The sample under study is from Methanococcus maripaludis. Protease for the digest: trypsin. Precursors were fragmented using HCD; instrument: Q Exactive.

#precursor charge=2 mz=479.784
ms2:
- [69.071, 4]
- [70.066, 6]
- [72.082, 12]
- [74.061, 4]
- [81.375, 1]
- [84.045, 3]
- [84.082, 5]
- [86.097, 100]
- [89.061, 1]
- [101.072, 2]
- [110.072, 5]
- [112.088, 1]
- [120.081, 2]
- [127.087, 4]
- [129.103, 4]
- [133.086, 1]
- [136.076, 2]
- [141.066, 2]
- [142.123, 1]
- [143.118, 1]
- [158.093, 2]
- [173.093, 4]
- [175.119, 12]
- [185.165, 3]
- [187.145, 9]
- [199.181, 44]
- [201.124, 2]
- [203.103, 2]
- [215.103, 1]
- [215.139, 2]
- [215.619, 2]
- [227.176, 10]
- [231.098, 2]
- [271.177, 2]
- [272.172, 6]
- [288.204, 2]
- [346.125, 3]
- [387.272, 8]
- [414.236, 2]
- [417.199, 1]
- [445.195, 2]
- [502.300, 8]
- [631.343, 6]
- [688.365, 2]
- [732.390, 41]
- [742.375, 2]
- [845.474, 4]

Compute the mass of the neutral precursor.
Neutral mass = 2 × (m/z − 1.00728) = 957.553 Da.

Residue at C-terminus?
Arginine (R).

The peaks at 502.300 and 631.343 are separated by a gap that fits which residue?
Taking the difference yields 129.043, in agreement with glutamate (E), residue mass 129.043.

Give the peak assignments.
y1 +R	175.12
y2 +I	288.20
y3 +V	387.27
y4 +D	502.30
y5 +E	631.34
y6 +T	732.39
y7 +I	845.47
b2 +II	227.18
y1-NH3	158.09
y2-NH3	271.18
y7-H2O²⁺	414.24
a2	199.18
IT-CO internal	187.15
TE-CO internal	203.10
DV internal	215.10
IT internal	215.14
TE internal	231.10
TED internal	346.13
TEDV internal	445.20
imm. V	72.08
imm. T	74.06
imm. E-H2O	84.05
imm. L/I	86.10
imm. R-NH3	112.09

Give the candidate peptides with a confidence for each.
1. IITEDVIR [near certain, 99%]

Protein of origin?
Carbonic anhydrase (mtcA1, Q877C7), residues 45 to 52; number of other genes with the same peptide: 5.

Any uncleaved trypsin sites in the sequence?
No, none.

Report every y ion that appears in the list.
y1, y2, y3, y4, y5, y6 and y7.